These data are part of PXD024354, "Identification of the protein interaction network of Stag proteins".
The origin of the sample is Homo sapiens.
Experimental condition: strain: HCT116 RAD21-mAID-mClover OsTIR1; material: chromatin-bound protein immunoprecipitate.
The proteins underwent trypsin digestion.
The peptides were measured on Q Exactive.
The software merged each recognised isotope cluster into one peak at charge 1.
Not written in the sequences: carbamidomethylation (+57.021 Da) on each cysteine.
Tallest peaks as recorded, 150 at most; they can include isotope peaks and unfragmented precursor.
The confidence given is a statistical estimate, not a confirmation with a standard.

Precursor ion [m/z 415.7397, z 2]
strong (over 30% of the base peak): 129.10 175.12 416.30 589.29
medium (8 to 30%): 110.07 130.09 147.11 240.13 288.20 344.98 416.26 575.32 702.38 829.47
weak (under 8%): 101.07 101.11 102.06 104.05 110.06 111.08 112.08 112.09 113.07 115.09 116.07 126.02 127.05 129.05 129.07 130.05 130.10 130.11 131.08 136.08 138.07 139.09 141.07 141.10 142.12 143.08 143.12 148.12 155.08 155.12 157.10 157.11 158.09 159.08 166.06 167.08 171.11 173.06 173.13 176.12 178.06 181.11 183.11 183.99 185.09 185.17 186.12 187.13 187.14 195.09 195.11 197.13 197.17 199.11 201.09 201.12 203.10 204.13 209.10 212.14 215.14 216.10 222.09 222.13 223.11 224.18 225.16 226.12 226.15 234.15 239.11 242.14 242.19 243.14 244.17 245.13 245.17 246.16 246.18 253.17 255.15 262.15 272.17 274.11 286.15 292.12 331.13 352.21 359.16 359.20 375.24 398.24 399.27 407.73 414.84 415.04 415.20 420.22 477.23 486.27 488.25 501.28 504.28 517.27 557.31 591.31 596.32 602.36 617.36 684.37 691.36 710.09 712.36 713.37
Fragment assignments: y1 175.12, y2 272.17, y3 359.20, y4 488.25, y5 589.29, y6 702.38, b2 242.19, y1-H2O 157.11, y1-NH3 158.09, y2-NH3 255.15, y6-H2O 684.37, b2-H2O 224.18, b2-NH3 225.16, a1 101.11, immonium E 102.06, immonium R-NH3 112.09, y1 iso1 176.12
Leading candidate: KITESPR (very strong, 99%)
Mods: none; Theoretical neutral mass: 829.4658 Da; Precursor error: -1.1 ppm; Matched intensity: 21%; Bonds covered: 6 of 6; Protein: TP53-binding protein 1 (TP53BP1, Q12888); Taxon: Homo sapiens